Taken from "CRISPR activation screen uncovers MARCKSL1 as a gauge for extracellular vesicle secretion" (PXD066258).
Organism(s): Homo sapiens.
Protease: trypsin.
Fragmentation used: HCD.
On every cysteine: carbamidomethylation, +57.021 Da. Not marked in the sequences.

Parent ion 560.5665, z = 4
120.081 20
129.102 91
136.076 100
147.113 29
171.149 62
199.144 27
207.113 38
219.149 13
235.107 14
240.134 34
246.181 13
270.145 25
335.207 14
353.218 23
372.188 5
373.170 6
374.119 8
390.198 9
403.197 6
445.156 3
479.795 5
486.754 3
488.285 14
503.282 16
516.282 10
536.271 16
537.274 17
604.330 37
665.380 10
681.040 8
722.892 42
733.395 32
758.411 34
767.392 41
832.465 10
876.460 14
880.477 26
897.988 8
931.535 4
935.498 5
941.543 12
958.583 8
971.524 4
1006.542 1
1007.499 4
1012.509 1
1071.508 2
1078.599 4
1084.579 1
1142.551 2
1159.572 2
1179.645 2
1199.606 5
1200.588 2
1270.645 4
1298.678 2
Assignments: 147.113 -> y1+, 246.181 -> y2+, 488.285 -> y4+, 941.543 -> y9+, 1078.599 -> y10+, 1179.645 -> y11+, 897.988 -> y17++, 971.524 -> y18++, 681.040 -> y19+++, 199.144 -> b2+, 129.102 -> y1-H2O+, 171.149 -> a2+, 120.081 -> imm(F)
Ranked matches: {"VVVFDKTGTITHGTPVVNQVK": 0.90}
Modified residues: none; Molecular formula: C101H167N27O30; Monoisotopic mass: 2238.2372 Da; Mass error: -0.1 ppm; Bond coverage: 9 of 20; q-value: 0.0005; Protein's organism: Homo sapiens; Observed mass: 2238.237 Da; Order not shown by the fragments: D5-I10, G13-V17, N18-Q19